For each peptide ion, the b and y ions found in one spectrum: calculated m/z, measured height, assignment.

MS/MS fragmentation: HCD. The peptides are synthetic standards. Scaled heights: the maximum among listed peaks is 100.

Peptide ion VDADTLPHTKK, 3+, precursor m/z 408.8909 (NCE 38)
-----
147.1128 : 14 "y1"
215.1026 : 26 "b2"
257.1608 : 1 "y4++"
275.2078 : 11 "y2"
286.1397 : 1 "b3"
305.6872 : 8 "y5++"
362.2292 : 1 "y6++"
376.2554 : 38 "y3"
513.3143 : 22 "y4"
610.3671 : 100 "y5"
723.4512 : 10 "y6"
824.4988 : 10 "y7"
939.5258 : 11 "y8"
-----

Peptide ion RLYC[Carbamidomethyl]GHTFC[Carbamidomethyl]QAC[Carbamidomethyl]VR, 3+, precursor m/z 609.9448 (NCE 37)
-----
175.1190 : 83 "y1"
270.1924 : 15 "b2"
274.1874 : 16 "y2"
394.1870 : 74 "b6++"
434.2180 : 26 "y3"
444.7109 : 27 "b7++"
505.2551 : 40 "y4"
593.2864 : 25 "b4"
598.2604 : 17 "b9++"
618.2740 : 26 "y10++"
633.3137 : 49 "y5"
650.3079 : 100 "b5"
787.3668 : 22 "b6"
793.3444 : 97 "y6"
940.4128 : 67 "y7"
1041.4604 : 48 "y8"
-----

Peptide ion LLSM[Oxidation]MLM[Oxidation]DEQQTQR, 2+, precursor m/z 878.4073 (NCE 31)
-----
175.1190 : 29 "y1"
227.1754 : 31 "b2"
303.1775 : 29 "y2"
314.2074 : 13 "b3"
404.2252 : 51 "y3"
461.2428 : 17 "b4"
532.2838 : 36 "y4"
592.2833 : 24 "b5"
648.2896 : 10 "y10++"
660.3423 : 55 "y5"
705.3674 : 8 "b6"
721.8073 : 12 "y11++"
765.3233 : 18 "y12++"
789.3849 : 54 "y6"
821.8653 : 4 "y13++"
904.4119 : 88 "y7"
1051.4473 : 100 "y8"
1164.5314 : 72 "y9"
1295.5719 : 45 "y10"
1529.6393 : 13 "y12"
-----

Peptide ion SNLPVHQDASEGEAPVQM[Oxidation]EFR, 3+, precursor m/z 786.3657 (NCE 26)
-----
175.1190 : 2 "y1"
202.0822 : 22 "b2"
315.1663 : 6 "b3"
322.1874 : 2 "y2"
363.6656 : 2 "y5++"
451.2299 : 2 "y3"
461.7262 : 68 "y7++"
497.2448 : 23 "y8++"
525.2542 : 2 "b10++"
589.7755 : 3 "b11++"
590.2768 : 2 "y10++"
598.2654 : 5 "y4"
618.2862 : 12 "b12++"
682.8075 : 18 "b13++"
718.3260 : 11 "b14++"
726.3239 : 13 "y5"
825.3923 : 8 "y6"
891.4319 : 2 "b8"
922.4451 : 100 "y7"
962.4690 : 11 "b9"
993.4822 : 16 "y8"
1021.9655 : 12 "y18++"
1049.5011 : 9 "b10"
1178.5437 : 10 "b11"
1179.5463 : 10 "y10"
1235.5651 : 8 "b12"
1364.6077 : 13 "b13"
1435.6448 : 25 "b14"
-----

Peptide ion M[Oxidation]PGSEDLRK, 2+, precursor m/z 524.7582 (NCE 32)
-----
147.1128 : 81 "y1"
245.0954 : 27 "b2"
302.1169 : 11 "b3"
303.2139 : 8 "y2"
402.7141 : 27 "y7++"
416.2980 : 100 "y3"
451.2405 : 94 "y8++"
451.7055 : 7 "b8++"
531.3250 : 31 "y4"
633.2184 : 12 "b6"
660.3675 : 22 "y5"
747.3995 : 35 "y6"
804.4210 : 73 "y7"
901.4738 : 77 "y8"
-----

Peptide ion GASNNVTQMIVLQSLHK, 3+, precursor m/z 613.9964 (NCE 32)
-----
129.0659 : 29 "b2"
147.1128 : 10 "y1"
216.0979 : 12 "b3"
284.1717 : 32 "y2"
306.6768 : 2 "y5++"
330.1408 : 2 "b4"
363.2189 : 9 "y6++"
397.2558 : 9 "y3"
412.7531 : 11 "y7++"
444.1837 : 4 "b5"
469.2951 : 5 "y8++"
484.2878 : 32 "y4"
534.8154 : 9 "y9++"
543.2521 : 7 "b6"
598.8446 : 11 "y10++"
612.3464 : 41 "y5"
644.2998 : 5 "b7"
649.3685 : 45 "y11++"
698.9027 : 12 "y12++"
725.4304 : 84 "y6"
755.9241 : 13 "y13++"
772.3584 : 7 "b8"
812.9456 : 5 "y14++"
824.4988 : 100 "y7"
847.4382 : 2 "b16++"
856.4616 : 7 "y15++"
903.3989 : 8 "b9"
937.5829 : 43 "y8"
1016.4830 : 2 "b10"
1068.6234 : 35 "y9"
1115.5514 : 1 "b11"
1196.6820 : 10 "y10"
1297.7296 : 20 "y11"
1396.7981 : 1 "y12"
-----

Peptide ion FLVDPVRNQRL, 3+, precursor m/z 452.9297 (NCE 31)
-----
132.1019 : 2 "y1"
261.1598 : 5 "b2"
343.7065 : 1 "y5++"
441.7670 : 100 "y7++"
499.2805 : 8 "y8++"
530.3045 : 2 "y4"
548.8147 : 52 "y9++"
605.3568 : 22 "y10++"
-----